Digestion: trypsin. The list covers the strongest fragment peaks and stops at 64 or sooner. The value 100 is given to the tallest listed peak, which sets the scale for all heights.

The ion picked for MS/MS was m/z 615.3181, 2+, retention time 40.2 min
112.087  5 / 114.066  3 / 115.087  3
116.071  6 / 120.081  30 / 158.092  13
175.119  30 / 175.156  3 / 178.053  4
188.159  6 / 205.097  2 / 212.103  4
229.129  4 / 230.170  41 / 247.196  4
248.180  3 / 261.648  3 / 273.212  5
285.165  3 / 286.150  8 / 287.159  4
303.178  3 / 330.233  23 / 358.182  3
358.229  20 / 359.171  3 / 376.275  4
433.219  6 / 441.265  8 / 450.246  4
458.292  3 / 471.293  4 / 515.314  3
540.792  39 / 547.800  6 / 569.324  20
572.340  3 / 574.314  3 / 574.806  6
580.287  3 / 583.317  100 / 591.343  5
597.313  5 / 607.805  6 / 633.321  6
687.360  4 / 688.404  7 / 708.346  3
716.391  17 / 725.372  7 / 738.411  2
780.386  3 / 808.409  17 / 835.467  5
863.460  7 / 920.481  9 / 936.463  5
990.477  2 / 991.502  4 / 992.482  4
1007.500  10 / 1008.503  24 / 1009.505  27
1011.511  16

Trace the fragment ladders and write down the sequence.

The neutral mass is 1228.622 Da for the 2+ precursor at m/z 615.3181.

From the C-terminus, the y series, with water plus one proton (19.018) as its origin:
y1 175.119: +156.101 = R
y(n) 303.178: +128.059 = a gap that could be Q, or A + G
y(n) 450.246: +147.068 = F
y(n) 597.313: +147.067 = F
y(n) 725.372: +128.059 = Q
From: last y ion; to: whole peptide (MH+); difference: 504.26 = a gap that could be M(+15.99) + Q, after taking off the terminal +229.16

b ladder, starting at 1.007 for a proton, read from the N-terminus:
b1 358.229: +357.222 = Q with the terminal +229.16
b3 633.321: +275.092 = a gap that could be M(+15.99) + Q
b4 780.386: +147.065 = F

Given the precursor mass, the b ion at 358.229 and the y ion at 725.372 break bonds that are 147.04 apart: M(+15.99)

Combined: [+229.1629]-QM[+15.9949]QFF{128.059}R. These steps give only the mass of each gap.

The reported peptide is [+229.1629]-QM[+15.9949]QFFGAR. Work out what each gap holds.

The gap of 128.059 is GA, calculated 128.059.
Peptide mass: 1228.623 Da (calculated).

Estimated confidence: very high, 99%
Ion assignments:
- p-CH4SO++, 583.317
- cleaved tag, 230.170
- y1+, 175.119
- imm F, 120.081
- a1+, 330.233
- b3-CH4SO+, 569.324
- b1+, 358.229
- b4-CH4SO+, 716.391
- y7-CH4SO+, 808.409
- y1-NH3+, 158.092
- b6-CH4SO+, 920.481
- y3-NH3+, 286.150
- b2-CH4SO+, 441.265
- b5-CH4SO+, 863.460
- y6+, 725.372
- b3+, 633.321
- y4-NH3+, 433.219
- y5+, 597.313
- imm R-NH3, 112.087
- y4+, 450.246
- y2-NH3+, 229.129
- y6-NH3+, 708.346
- b4+, 780.386
- y3+, 303.178
- y5-NH3+, 580.287
- y3-H2O+, 285.165